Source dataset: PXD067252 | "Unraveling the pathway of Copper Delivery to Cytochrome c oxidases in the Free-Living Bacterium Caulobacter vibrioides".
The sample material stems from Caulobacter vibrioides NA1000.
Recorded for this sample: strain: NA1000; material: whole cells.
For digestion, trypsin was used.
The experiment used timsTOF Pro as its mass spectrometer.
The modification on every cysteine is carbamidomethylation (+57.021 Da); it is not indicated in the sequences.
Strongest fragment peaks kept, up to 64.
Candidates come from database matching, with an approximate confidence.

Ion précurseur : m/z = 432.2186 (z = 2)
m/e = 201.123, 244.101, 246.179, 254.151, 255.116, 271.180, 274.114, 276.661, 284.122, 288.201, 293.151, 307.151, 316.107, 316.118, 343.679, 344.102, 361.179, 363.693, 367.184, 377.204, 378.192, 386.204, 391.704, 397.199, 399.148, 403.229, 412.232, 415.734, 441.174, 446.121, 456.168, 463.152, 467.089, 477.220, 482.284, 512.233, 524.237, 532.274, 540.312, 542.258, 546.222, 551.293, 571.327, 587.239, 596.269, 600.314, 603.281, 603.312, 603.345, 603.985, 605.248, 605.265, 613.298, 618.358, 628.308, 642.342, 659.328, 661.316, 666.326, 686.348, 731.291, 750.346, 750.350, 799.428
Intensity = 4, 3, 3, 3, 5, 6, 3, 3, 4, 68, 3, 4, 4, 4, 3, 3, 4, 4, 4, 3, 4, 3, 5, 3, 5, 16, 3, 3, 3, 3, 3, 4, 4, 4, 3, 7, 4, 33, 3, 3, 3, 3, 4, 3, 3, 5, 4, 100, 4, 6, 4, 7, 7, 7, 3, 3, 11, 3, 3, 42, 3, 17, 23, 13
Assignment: LM(+15.99)AEDIR (0.99)
Modifications: oxidation on M2; Theoretical neutral mass: 862.4219 Da; Mass error: +0.9 ppm; Share of listed intensity explained: 56%; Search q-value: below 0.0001; Source protein: Ribose-phosphate pyrophosphokinase (prs, B8GZV1); Position in protein: 147-153; Species: Caulobacter vibrioides; Measured neutral mass: 862.423 Da; Residues whose order the peaks leave open: I6-R7
Annotated peaks: 288.20: y2, 403.23: y3, 532.27: y4, 603.31: y5, 750.35: y6, 271.18: y2-NH3, 386.20: y3-NH3, 293.15: y5-H2O(2+), 686.35: y6-CH4SO, 512.23: b5-CH4SO, 463.15: internal M(+15.99)AED